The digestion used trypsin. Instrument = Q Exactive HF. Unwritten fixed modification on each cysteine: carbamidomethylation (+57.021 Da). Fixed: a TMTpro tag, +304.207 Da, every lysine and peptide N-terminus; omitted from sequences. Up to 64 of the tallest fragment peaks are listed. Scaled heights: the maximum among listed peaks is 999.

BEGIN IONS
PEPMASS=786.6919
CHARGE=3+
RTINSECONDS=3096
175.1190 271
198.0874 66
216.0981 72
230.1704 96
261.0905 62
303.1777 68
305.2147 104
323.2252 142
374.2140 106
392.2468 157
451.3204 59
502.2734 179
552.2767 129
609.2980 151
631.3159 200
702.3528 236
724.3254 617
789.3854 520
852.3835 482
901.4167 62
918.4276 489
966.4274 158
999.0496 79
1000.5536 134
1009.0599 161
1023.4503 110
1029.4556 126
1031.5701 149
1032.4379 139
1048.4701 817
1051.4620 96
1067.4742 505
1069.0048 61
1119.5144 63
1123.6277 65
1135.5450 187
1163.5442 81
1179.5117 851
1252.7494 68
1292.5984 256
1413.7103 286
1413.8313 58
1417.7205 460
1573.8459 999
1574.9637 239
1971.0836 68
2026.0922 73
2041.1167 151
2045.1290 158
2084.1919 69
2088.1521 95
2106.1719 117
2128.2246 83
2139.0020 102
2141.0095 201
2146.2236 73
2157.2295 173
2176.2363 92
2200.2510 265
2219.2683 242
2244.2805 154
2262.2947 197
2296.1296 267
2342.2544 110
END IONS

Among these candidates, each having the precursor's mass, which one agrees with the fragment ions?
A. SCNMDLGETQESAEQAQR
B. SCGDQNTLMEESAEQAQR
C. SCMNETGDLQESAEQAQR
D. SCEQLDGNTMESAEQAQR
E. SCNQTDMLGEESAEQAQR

SCGDQNTLMEESAEQAQR, labeled B. Matched b and y ions by option: 10 for A, 15 for B, 10 for C, 10 for D and 11 for E.

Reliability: 0.99
Fragment ions:
* 175.1190 = y(1)
* 303.1777 = y(2)
* 305.2147 = tag ion
* 374.2140 = y(3)
* 392.2468 = b(1)
* 502.2734 = y(4)
* 552.2767 = b(2)
* 609.2980 = b(3)
* 631.3159 = y(5)
* 702.3528 = y(6)
* 724.3254 = b(4)
* 789.3854 = y(7)
* 852.3835 = b(5)
* 918.4276 = y(8)
* 966.4274 = b(6)
* 1029.4556 = y(9)-H2O
* 1067.4742 = b(7)